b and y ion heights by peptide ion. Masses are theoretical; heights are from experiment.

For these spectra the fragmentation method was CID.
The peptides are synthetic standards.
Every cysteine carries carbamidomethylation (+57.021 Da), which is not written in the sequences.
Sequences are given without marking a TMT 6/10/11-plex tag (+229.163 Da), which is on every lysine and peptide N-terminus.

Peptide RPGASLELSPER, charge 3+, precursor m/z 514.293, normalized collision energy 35
175.119 19 y1
193.639 2 b1(2+)
201.111 2 y3(2+)
244.627 2 y4(2+)
304.162 1 y2
306.195 3 b4(2+)
349.711 9 b5(2+)
386.271 4 b1
401.214 13 y3
406.253 6 b6(2+)
470.774 49 b7(2+)
483.324 2 b2
488.246 25 y4
501.267 2 y9(2+)
527.316 14 b8(2+)
540.346 2 b3
570.832 35 b9(2+)
578.304 2 y11(2+)
601.330 31 y5
611.383 2 b4
619.359 3 b10(2+)
683.880 100 b11(2+)
698.415 2 b5
730.373 14 y6
811.499 1 b6
843.457 4 y7
930.489 2 y8
940.541 3 b7
1053.625 1 b8
1140.657 3 b9
1155.600 1 y11

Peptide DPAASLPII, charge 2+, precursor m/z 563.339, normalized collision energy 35
245.186 1 y2
342.239 64 y3
442.250 12 b2
455.323 5 y4
513.287 1 b3
542.355 6 y5
584.324 4 b4
671.356 6 b5
784.440 100 b6
881.493 1 b7
994.577 1 b8

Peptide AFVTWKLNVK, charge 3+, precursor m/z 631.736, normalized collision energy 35
188.642 2 y1(2+)
301.207 29 b1
376.276 53 y1
448.276 40 b2
475.344 28 y2
530.368 36 y5(2+)
547.344 37 b3
589.387 58 y3
596.368 90 b6(2+)
623.408 20 y6(2+)
648.392 22 b4
652.910 27 b7(2+)
673.932 81 y7(2+)
702.471 58 y4
709.932 89 b8(2+)
723.466 35 y8(2+)
759.466 61 b9(2+)
797.000 100 y9(2+)
834.471 10 b5
1059.729 5 y5
1191.729 6 b6
1245.808 2 y6
1304.813 2 b7
1346.856 3 y7
1418.856 1 b8

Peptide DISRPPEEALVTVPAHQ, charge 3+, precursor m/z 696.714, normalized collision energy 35
284.135 12 y2
345.197 12 b1
351.211 1 b4(2+)
355.172 1 y3
452.225 26 y4
458.281 2 b2
512.785 6 b7(2+)
532.790 2 y10(2+)
545.313 2 b3
551.294 5 y5
577.306 7 b8(2+)
597.312 3 y11(2+)
612.825 9 b9(2+)
645.838 9 y12(2+)
652.341 12 y6
669.367 35 b10(2+)
701.414 2 b4
718.901 17 b11(2+)
751.410 5 y7
769.425 40 b12(2+)
772.415 3 y14(2+)
798.467 3 b5
815.931 6 y15(2+)
818.959 100 b13(2+)
864.494 6 y8
867.485 12 b14(2+)
872.473 8 y16(2+)
895.520 3 b6
903.004 88 b15(2+)
935.531 2 y9
971.533 8 b16(2+)

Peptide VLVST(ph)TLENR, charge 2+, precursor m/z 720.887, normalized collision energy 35
289.162 45 y2
329.239 27 b1
418.204 18 y3
442.323 30 b2
450.695 1 y7(2+)
500.229 6 y8(2+)
531.289 18 y4
541.391 43 b3
628.423 17 b4
632.336 100 y5
809.437 4 b5
813.350 6 y6
900.382 10 y7
910.485 5 b6
999.451 7 y8
1023.569 10 b7
1112.535 19 y9
1152.611 30 b8
1266.654 10 b9

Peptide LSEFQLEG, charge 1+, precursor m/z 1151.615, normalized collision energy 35
343.254 3 b1
430.286 5 b2
559.329 25 b3
706.397 25 b4
834.456 82 b5
947.540 68 b6
1076.583 100 b7

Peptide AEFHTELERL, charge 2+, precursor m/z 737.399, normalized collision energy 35
288.203 12 y2
301.207 10 b1
408.216 5 b5(2+)
417.246 8 y3
430.250 35 b2
449.243 3 y7(2+)
472.737 21 b6(2+)
522.777 2 y8(2+)
529.279 12 b7(2+)
530.330 35 y4
577.318 20 b3
587.299 4 y9(2+)
593.801 25 b8(2+)
659.372 12 y5
671.851 100 b9(2+)
714.377 27 b4
760.420 13 y6
815.425 9 b5
897.479 22 y7
944.468 34 b6
1044.547 33 y8
1057.552 9 b7
1173.590 16 y9
1186.594 23 b8

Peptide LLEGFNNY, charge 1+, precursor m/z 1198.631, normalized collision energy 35
343.254 9 b1
456.338 29 b2
557.235 9 y4
585.381 79 b3
614.257 2 y5
642.402 37 b4
743.299 3 y6
789.471 56 b5
856.384 10 y7
903.514 67 b6
1017.557 100 b7

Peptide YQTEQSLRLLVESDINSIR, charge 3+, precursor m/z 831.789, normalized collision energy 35
288.203 1 y2
375.235 2 y3
393.234 4 b1
489.278 2 y4
521.292 6 b2
602.362 41 y5
618.333 12 b8(2+)
622.340 3 b3
629.854 1 y11(2+)
674.875 3 b9(2+)
707.904 3 y12(2+)
717.389 6 y6
731.417 12 b10(2+)
751.382 13 b4
764.446 4 y13(2+)
780.951 12 b11(2+)
804.421 19 y7
807.962 4 y14(2+)
845.472 19 b12(2+)
871.992 22 y15(2+)
879.441 6 b5
888.988 2 b13(2+)
933.464 9 y8
936.513 2 y16(2+)
946.502 100 b14(2+)
966.473 5 b6
987.037 6 y17(2+)
1003.044 4 b15(2+)
1032.532 9 y9
1051.066 9 y18(2+)
1060.065 6 b16(2+)
1079.557 2 b7
1103.581 8 b17(2+)
1145.616 6 y10
1160.123 7 b18(2+)
1258.700 6 y11

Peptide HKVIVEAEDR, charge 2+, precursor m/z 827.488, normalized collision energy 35
290.146 24 y2
359.672 2 y6(2+)
367.229 8 b1
419.188 1 y3
490.226 50 y4
518.358 8 b5(2+)
582.879 18 b6(2+)
618.397 13 b7(2+)
619.268 6 y5
644.377 13 y9(2+)
682.919 24 b8(2+)
718.337 15 y6
724.487 30 b2
740.432 46 b9(2+)
831.421 3 y7
930.489 16 y8
936.639 17 b4
1035.708 18 b5
1164.750 50 b6
1235.788 12 b7
1287.747 18 y9
1364.830 36 b8
1479.857 100 b9

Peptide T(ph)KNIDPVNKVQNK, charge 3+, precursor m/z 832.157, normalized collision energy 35
376.276 4 y1
490.319 2 y2
537.855 1 y5(2+)
555.802 4 b5(2+)
594.877 3 y6(2+)
618.377 2 y3
644.411 2 y7(2+)
692.937 100 y8(2+)
710.884 1 b8(2+)
717.446 3 y4
750.451 4 y9(2+)
768.442 6 b2
806.993 2 y10(2+)
864.014 2 y11(2+)
889.513 2 b9(2+)
939.047 1 b10(2+)
995.569 1 b4
1003.076 1 b11(2+)
1042.643 8 y12(2+)
1110.596 16 b5
1384.868 5 y8

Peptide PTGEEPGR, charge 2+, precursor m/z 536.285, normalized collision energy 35
175.119 9 y1
329.193 74 y3
428.271 4 b2
458.236 24 y4
485.292 4 b3
587.278 2 y5
614.335 37 b4
644.300 4 y6
743.377 100 b5
745.348 6 y7
897.452 10 b7

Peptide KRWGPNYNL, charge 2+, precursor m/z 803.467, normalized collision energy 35
493.819 2 b4(2+)
542.345 3 b5(2+)
587.428 5 b1
599.366 15 b6(2+)
620.304 3 y5
677.325 2 y6
680.898 9 b7(2+)
737.920 100 b8(2+)
743.529 7 b2
863.405 3 y7
929.609 3 b3
986.630 3 b4
1019.506 4 y8